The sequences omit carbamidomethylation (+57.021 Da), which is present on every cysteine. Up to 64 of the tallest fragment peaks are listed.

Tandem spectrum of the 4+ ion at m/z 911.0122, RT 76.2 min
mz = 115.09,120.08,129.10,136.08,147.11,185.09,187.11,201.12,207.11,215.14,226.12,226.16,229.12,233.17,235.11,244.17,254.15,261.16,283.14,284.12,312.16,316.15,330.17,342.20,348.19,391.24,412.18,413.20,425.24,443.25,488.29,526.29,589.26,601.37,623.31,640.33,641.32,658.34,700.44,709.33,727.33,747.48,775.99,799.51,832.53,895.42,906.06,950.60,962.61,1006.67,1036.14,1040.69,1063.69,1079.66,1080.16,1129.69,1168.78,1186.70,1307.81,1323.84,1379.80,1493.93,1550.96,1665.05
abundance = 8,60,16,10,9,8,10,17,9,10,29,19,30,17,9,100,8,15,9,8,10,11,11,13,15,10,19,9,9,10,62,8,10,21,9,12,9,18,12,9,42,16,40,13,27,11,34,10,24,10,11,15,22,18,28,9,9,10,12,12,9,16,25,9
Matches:
1) LDLTTNPQGESLDVSFLFLGPVEKKLVVLPFPK 0.99
PTMs: none
Chemical formula: C172H274N38O48
Backbone bonds with an ion: 22 of 32
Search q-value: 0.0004
Source protein: Fetuin-B (FETUB, A0A6J2CI66)
Order not shown by the fragments: L1-D2, T5-N6, P7-Q8, G9-L12, D13-V14, P21-E23, K25-L26
Assigned peaks:
  120.08 imm F
  129.10 y1-H2O
  147.11 y1
  187.11 internal VS
  201.12 a2
  207.11 internal SF-CO
  215.14 internal LT
  226.12 internal PQ
  226.16 y2-H2O
  229.12 b2
  233.17 internal FL-CO
  235.11 internal SF
  244.17 y2
  254.15 internal GPV
  261.16 internal FL
  283.14 internal PQG
  312.16 internal DLT-H2O
  316.15 internal SLD
  330.17 internal DLT
  342.20 b3
  348.19 internal SFL
  391.24 y3
  412.18 internal PQGE
  425.24 b4-H2O
  443.25 b4
  488.29 y4
  526.29 b5-H2O
  601.37 y5
  640.33 b6-H2O
  658.34 b6
  700.44 y6
  747.48 y13++
  775.99 y14++
  799.51 y7
  832.53 y15++
  906.06 y16++
  962.61 y17++
  1036.14 y18++
  1040.69 y9
  1079.66 y19++
  1080.16 y19++ isotope
  1168.78 y10
  1186.70 y21++
  1379.80 y25++
  1550.96 y14

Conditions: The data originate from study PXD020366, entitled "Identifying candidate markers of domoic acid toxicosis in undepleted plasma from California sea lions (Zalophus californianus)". Sample species: Zalophus californianus. Recorded for this sample: material: plasma, undepleted. Proteins were proteolysed with trypsin. Instrument for these spectra: Orbitrap Fusion Lumos.